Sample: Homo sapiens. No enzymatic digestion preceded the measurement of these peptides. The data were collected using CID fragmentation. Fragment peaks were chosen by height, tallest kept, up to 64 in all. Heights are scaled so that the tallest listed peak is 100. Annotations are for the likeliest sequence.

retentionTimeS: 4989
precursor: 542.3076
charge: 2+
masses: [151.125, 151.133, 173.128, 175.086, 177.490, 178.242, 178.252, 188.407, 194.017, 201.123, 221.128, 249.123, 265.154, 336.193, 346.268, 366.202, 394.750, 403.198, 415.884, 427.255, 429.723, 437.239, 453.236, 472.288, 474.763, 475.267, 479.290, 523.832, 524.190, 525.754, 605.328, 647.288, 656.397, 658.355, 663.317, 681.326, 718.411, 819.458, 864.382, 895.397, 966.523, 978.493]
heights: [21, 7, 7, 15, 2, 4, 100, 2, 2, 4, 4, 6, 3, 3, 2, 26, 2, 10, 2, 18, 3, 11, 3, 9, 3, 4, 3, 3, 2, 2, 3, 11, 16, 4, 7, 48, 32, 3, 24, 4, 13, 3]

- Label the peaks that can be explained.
  265.154	y2 +FV
366.202	y3 +T
479.290	y4 +I
605.328	b5
718.411	b6 +I
819.458	b7 +T
966.523	b8 +F

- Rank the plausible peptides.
  1. ILSQYITFV: near certain, 99%